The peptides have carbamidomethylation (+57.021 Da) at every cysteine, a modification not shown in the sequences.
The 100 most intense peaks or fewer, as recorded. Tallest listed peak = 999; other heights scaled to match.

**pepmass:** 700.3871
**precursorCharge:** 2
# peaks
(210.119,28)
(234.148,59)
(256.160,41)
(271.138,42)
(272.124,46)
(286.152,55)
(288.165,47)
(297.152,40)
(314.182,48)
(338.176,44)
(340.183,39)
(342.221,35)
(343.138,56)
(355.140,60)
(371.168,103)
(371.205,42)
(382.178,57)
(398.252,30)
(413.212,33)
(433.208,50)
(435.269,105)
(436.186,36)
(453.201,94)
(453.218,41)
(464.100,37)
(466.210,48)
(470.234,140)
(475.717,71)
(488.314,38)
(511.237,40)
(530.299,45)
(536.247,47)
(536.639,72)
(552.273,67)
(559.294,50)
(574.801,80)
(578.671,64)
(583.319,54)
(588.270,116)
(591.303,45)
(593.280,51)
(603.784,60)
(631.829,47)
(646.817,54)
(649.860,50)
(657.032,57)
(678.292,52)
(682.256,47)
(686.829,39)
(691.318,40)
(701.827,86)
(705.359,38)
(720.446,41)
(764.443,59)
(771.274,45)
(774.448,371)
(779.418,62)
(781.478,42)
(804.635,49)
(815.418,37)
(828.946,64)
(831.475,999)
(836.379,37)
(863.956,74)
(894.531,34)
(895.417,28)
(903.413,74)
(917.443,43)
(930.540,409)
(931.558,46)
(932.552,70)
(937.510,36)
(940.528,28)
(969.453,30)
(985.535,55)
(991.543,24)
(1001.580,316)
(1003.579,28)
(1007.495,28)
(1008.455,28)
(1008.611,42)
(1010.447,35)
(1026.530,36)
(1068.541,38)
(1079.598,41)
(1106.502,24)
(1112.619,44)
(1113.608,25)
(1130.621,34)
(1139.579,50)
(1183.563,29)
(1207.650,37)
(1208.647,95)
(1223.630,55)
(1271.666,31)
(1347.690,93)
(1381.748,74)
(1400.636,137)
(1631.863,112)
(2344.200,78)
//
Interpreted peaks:
- 435.269: y3
- 774.448: y6
- 831.475: y7
- 930.540: y8
- 1001.580: y9
- 271.138: b3
- 470.234: b5
- 1112.619: y10-NH3
- 382.178: b4-NH3
- 453.201: b5-NH3
- 552.273: b6-NH3
- 705.359: b8-H2O
- 1207.650: b12-H2O
- 1208.647: b12-NH3
- 371.168: internal GNQA
- 413.212: internal NQAV
ID: VGNQAVGPIEIFR, very high, 99%
Chemical formula: C63H102N18O18; Precursor mass error: -1.6 ppm; Matched intensity: 41%; Bond coverage: 6 of 12; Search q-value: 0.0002; Protein's organism: Mus musculus; Observed mass: 1398.760 Da; Order not shown by the fragments: V1-N3, P8-E10, I11-R13

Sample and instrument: The sample was sourced from Mus musculus. The proteins had been digested by trypsin. Instrument: timsTOF Pro. Fragment m/z values are singly charged equivalents where a charge could be assigned, and as recorded otherwise.